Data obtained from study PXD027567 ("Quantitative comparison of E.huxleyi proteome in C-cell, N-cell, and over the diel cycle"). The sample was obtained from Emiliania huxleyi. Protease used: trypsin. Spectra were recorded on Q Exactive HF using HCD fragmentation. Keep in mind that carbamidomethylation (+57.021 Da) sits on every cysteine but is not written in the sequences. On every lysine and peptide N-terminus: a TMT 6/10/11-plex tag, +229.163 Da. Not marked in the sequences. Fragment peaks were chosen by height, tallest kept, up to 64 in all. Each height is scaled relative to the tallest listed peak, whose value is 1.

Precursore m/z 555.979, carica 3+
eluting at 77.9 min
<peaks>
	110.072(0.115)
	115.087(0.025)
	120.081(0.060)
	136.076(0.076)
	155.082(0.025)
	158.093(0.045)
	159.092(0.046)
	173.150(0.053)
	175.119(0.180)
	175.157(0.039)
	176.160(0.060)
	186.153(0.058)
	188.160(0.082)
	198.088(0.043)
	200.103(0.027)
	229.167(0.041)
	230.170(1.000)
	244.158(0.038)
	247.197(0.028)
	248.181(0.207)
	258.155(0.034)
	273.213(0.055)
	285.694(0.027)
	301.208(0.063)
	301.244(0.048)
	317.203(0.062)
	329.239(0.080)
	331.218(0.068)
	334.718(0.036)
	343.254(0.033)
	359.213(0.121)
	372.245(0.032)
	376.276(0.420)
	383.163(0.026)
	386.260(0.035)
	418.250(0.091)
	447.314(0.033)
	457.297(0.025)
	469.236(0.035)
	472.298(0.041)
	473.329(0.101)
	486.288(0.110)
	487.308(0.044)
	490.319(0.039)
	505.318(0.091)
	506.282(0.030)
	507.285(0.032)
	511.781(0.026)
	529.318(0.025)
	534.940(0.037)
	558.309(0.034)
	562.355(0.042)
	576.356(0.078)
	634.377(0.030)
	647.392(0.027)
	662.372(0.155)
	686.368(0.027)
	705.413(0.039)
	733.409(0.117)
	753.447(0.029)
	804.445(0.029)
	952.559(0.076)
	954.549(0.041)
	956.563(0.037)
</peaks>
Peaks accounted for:
imm(F): 120.081
intact tag: 230.170
y2-H2O^2: 244.158
b1: 317.203
y1: 376.276
b2: 418.250
a3: 487.308
y2: 505.318
y3: 576.356
a4: 634.377
y4: 647.392
b4: 662.372
a5: 705.413
b5: 733.409
b6: 804.445
Top candidate: STPFAAQSAAEK
Assignment confidence: very strong
Share of listed intensity explained: 46%; Cleavages seen: 9 of 11; Protein match: Small ribosomal subunit protein uS11c (rps11, Q4G348); Taxon: Emiliania huxleyi; Precursor neutral mass: 1664.915 Da; Order not shown by the fragments: P3-F4, Q7-S8